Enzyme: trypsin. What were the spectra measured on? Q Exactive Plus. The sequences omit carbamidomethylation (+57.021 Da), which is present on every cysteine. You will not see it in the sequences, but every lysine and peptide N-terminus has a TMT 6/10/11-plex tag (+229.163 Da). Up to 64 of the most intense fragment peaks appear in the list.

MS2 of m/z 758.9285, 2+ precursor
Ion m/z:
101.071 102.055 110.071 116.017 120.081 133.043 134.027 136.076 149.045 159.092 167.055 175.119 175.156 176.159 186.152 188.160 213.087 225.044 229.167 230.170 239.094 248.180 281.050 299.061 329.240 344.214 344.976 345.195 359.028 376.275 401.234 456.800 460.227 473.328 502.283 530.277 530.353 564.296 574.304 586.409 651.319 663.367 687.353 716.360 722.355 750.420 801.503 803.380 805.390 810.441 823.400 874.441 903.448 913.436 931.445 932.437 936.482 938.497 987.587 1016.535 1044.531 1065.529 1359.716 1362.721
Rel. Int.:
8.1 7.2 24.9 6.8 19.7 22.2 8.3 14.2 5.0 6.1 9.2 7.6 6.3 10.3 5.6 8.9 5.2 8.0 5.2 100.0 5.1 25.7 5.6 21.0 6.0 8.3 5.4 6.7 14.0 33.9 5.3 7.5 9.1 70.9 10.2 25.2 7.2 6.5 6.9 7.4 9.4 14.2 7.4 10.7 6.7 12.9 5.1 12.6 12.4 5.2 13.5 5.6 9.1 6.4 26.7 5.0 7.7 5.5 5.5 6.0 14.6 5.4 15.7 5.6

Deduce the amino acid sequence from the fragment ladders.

The neutral mass is 1515.842 Da for the 2+ precursor at m/z 758.9285.

y series, read from the C-terminus, beginning at water plus a proton (19.018):
y1 376.275: +357.257 = K(+229.16)
y2 473.328: +97.053 = P
y3 586.409: +113.081 = L/I
y5 801.503: +215.094 = perhaps N + T, or Q + S (order unknown)
y6 987.587: +186.084 = W
Intact peptide (MH+) less the final y ion: 529.26 = a stretch of undetermined residues

b series (read from the N-terminus; start 1.007, a proton):
b1 344.214: +343.207 = N with the terminal +229.16
b2 401.234: +57.020 = G
b3 530.277: +129.043 = E
b4 716.360: +186.083 = W
b6 931.445: +215.085 = perhaps N + T, or Q + S (order unknown)
b7 1044.531: +113.086 = L/I
Beyond the last b ion, up to the whole peptide (MH+, less water): 454.31 = perhaps K(+229.16) + P (order unknown)

The steps fix NGEW<gap 215.085>LPK, where a mass stands for residues that they leave open. L = Leu or Ile.

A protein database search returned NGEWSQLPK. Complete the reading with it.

215.085: SQ, 215.091 by calculation
Total: 1515.845 Da calculated, 1515.842 Da from the precursor.

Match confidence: 99%
Fragment matches:
101.071	Q immonium
102.055	E immonium
159.092	W immonium
230.170	cleaved tag
344.214	b1
376.275	y1
401.234	b2
473.328	y2
502.283	a3
530.277	b3
586.409	y3
716.360	b4
750.420	prec-NH3^2
801.503	y5
903.448	a6
913.436	b6-H2O
931.445	b6
987.587	y6
1016.535	a7
1044.531	b7